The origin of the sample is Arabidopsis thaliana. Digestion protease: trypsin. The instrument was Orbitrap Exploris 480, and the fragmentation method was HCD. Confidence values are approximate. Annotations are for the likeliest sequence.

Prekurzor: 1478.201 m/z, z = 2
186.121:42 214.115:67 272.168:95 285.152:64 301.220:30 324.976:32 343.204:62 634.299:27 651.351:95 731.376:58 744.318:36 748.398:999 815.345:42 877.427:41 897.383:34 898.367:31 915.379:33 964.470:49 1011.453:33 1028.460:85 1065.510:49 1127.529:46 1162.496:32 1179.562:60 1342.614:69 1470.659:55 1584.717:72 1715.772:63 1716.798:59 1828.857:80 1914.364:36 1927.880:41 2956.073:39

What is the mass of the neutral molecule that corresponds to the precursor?
Multiplying (m/z − 1.00728) by 2 gives a neutral mass of 2954.387 Da.

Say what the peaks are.
186.121  a2
214.115  b2
272.168  y2
285.152  b3
343.204  y3
651.351  y6
731.376  y7-NH3
748.398  y7
877.427  y8
915.379  b9
964.470  y9
1028.460  b10
1065.510  y10
1127.529  b11
1179.562  y11
1342.614  y12
1470.659  y13
1584.717  y14
1715.772  y15
1828.857  y16
1927.880  y17

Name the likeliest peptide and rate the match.
NVAASQDDNIVLMNQYNTSEPPPNAPR
Assignment confidence: near certain, 99%

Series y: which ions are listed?
y2, y3, y6, y7, y8, y9, y10, y11, y12, y13, y14, y15, y16 and y17.

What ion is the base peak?
The ion at m/z 748.398 is y7, corresponding to the last 7 residues (PPPNAPR), charge 1+.